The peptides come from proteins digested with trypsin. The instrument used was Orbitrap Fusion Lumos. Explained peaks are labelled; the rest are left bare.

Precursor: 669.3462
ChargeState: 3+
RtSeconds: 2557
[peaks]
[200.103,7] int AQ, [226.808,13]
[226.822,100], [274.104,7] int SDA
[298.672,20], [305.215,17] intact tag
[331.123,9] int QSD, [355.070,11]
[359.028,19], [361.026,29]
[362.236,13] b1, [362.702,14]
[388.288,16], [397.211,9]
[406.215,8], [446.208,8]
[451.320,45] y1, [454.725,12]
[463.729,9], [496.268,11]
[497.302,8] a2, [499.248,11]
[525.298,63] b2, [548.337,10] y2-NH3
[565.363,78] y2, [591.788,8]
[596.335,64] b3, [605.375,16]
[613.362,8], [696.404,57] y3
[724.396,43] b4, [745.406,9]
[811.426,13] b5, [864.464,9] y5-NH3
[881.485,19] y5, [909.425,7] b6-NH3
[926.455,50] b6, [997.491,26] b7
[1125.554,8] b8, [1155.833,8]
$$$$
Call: (tmtpro)-GYAQSDAQGQMNK(tmtpro) - firm, 99%
Chemical formula: C72[13C]14H138N20[15N]4O28S | Theoretical neutral mass: 2005.0184 Da | Mass error: -0.8 ppm | Cleavages seen: 11 of 12 | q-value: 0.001 | Neutral mass: 2005.017 Da | Termini: one end was not made by the enzyme